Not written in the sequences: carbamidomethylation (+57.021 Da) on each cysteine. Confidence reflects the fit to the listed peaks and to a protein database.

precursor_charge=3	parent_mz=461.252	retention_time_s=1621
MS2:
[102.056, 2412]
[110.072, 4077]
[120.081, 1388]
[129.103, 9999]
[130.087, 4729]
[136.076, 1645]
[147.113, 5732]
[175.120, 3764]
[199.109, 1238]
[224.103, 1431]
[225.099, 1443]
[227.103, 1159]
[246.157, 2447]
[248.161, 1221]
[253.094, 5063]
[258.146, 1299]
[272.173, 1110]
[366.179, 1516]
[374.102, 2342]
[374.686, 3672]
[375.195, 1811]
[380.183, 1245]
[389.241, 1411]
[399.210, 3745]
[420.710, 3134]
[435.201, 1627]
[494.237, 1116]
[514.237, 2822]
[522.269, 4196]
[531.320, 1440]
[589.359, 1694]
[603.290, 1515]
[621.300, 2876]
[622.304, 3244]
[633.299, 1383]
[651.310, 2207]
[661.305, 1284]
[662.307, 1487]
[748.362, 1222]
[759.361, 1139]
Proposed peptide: DHIQNGKLDLTK
Confidence: 99%
Modifications: none; Explained intensity: 37%; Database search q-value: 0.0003; Taxon: Homo sapiens; Neutral mass: 1380.734 Da
Peak annotations: immonium H (110.072); y1-H2O (129.103); y1-NH3 (130.087); y1 (147.113); a2 (225.099); y2 (248.161); b2 (253.094); b3 (366.179); b4 (494.237); y5 (589.359)
Likely also present: YRDVSPFDHSR/3 at m/z 460.22, with y1 (175.120); y3 (399.210); b3 (435.201); y4 (514.237); b5 (621.300); y5 (661.305)

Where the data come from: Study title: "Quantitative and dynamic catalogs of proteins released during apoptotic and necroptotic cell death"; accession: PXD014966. The specimen is from Homo sapiens. The sample: treatment: vehicle (DMSO); time: 7 h; method: label-free. Enzyme used for proteolysis: trypsin. For these spectra the fragmentation method was HCD.